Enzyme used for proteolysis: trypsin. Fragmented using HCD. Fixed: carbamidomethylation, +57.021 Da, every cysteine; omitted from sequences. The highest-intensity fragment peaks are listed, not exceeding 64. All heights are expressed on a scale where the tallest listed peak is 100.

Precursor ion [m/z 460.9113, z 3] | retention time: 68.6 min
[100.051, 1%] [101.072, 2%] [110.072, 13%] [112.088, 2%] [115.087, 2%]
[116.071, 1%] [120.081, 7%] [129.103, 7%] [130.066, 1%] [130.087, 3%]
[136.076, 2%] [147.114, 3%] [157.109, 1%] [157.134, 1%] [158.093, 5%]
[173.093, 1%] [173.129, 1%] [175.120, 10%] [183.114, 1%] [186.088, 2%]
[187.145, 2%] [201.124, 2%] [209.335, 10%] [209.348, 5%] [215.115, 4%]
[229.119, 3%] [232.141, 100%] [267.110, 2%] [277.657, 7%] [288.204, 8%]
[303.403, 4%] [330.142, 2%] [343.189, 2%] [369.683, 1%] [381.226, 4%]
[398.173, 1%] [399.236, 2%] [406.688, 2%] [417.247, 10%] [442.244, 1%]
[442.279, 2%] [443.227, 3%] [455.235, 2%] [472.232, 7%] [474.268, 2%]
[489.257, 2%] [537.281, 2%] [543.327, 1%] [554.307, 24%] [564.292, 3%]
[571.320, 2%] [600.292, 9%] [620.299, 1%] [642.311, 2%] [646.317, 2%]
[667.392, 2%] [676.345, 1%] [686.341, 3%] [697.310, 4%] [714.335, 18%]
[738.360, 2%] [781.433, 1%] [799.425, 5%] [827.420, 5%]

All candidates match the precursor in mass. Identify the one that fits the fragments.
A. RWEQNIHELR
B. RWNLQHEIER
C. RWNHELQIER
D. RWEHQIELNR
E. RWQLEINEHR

Option: A; peptide: RWEQNIHELR.

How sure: confident
Annotated peaks: {"554.307": "y4", "714.335": "b5", "110.072": "imm H", "417.247": "y3", "175.120": "y1", "600.292": "b4", "288.204": "y2", "277.657": "y4++", "472.232": "b3", "827.420": "b6", "158.093": "y1-NH3", "799.425": "a6", "697.310": "b5-NH3", "686.341": "a5", "112.088": "imm R-NH3", "455.235": "parent-NH3+++", "667.392": "y5", "101.072": "imm Q", "399.236": "y3-H2O", "343.189": "b2", "537.281": "y4-NH3", "781.433": "y6", "157.109": "y1-H2O"}